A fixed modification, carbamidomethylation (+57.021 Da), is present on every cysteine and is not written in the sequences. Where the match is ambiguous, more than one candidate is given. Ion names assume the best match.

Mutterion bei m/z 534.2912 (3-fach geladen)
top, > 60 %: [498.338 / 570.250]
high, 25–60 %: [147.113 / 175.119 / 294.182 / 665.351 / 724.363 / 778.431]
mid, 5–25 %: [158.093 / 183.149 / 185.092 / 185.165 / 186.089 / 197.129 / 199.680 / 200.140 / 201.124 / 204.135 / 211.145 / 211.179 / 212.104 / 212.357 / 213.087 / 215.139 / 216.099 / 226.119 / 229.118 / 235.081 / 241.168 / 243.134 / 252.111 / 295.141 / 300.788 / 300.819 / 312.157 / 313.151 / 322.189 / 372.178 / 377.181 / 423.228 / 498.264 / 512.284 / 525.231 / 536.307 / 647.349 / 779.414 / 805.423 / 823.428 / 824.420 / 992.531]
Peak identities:
147.113  y_1 +K
294.182  y_2 +F
423.228  y_3 +E
536.307  y_4 +I
665.351  y_5 +E
778.431  y_6 +L
992.531  y_8 +DV
200.140  b_2 +KA
512.284  b_5 +PNT
724.363  b_7 +PD
823.428  b_8 +V
647.349  y_5-H2O
805.423  b_8-H2O
295.141  int(PNT-H2O)
312.157  int(PDV)
313.151  int(PNT)
372.178  int(EIE)
525.231  int(PNTPD)
Match: KAPNTPDVLEIEFK
Certainty: 99%
Mods: none
Calculated monoisotopic mass: 1599.8508 Da
Bond coverage: 10 of 13
Source protein: Argininosuccinate synthase (Ass1, P09034)
Location: 215-228
Protein's organism: Rattus norvegicus
Measured neutral mass: 1599.852 Da
Peptide ends: one end was not made by the enzyme

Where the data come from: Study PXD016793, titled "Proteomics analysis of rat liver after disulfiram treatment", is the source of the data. Organism of origin: Rattus norvegicus. Recorded for this sample: strain: Sprague-Dawley; material: liver; treatment: none (standard diet alone); dose: 0 mg/kg body weight; medium: standard diet; time: 12 weeks. The protein sample was treated with trypsin for digestion. Acquired on Q Exactive with HCD.